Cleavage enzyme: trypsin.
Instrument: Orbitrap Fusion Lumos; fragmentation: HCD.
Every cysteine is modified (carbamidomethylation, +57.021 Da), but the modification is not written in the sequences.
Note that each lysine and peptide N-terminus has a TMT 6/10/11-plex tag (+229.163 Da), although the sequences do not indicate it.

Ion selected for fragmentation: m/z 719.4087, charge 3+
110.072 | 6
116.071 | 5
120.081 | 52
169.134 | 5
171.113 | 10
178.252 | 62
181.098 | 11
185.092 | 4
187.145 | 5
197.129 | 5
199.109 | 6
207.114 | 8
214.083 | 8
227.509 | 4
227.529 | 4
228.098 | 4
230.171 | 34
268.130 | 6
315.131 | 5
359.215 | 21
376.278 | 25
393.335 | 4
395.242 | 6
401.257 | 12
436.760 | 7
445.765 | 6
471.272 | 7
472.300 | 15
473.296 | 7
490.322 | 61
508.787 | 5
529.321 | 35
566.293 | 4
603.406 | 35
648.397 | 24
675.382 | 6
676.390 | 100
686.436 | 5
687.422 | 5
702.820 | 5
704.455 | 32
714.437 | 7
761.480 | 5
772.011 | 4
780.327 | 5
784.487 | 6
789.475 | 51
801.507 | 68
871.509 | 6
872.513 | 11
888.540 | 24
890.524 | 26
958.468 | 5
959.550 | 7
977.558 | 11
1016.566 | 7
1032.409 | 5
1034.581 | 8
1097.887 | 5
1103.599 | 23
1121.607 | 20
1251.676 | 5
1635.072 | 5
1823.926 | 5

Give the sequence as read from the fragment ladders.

Neutral mass 2155.204 Da (precursor m/z 719.4087, 3+).

The y-ion series, read from the C-terminus, with a start of 19.018 (water plus a proton):
y1 376.278: +357.260 = K(+229.16)
y2 490.322: +114.044 = N
y3 603.406: +113.084 = L/I
y4 704.455: +101.049 = T
y5 801.507: +97.052 = P
y6 888.540: +87.033 = S
MH+ exceeds the last y ion by 1267.67, corresponding to a gap of unknown composition

b-ion series, N-terminus onward, starting at 1.007 (a proton):
b1 359.215: +358.208 = E with the terminal +229.16
b2 472.300: +113.085 = L/I
b3 529.321: +57.021 = G
b4 676.390: +147.069 = F
b5 789.475: +113.085 = L/I
b6 890.524: +101.049 = T
b7 977.558: +87.034 = S
b8 1034.581: +57.023 = G
b9 1121.607: +87.026 = S

From b 1121.607, y 888.540 and the neutral mass: 147.07 = F

The spectrum matches EIGFITSGSFSPTLNK, whose calculated mass is 2155.193 Da. The ladders do not distinguish L from I.

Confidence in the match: 0.99
Assigned peaks:
y1+ 376.278
y2+ 490.322
y3+ 603.406
y4+ 704.455
y5+ 801.507
y5++ 401.257
y6+ 888.540
b1+ 359.215
b2+ 472.300
b3+ 529.321
b4+ 676.390
b5+ 789.475
b6+ 890.524
b7+ 977.558
b8+ 1034.581
b9+ 1121.607
y2-NH3+ 473.296
y4-NH3+ 687.422
y5-NH3+ 784.487
y6-NH3+ 871.509
b6-H2O+ 872.513
b7-H2O+ 959.550
b8-H2O+ 1016.566
b9-H2O+ 1103.599
a4+ 648.397
a5+ 761.480
int(IG) 171.113
int(PT-H2O) 181.098
int(SP) 185.092
int(PT) 199.109
immonium F 120.081
cleaved tag 230.171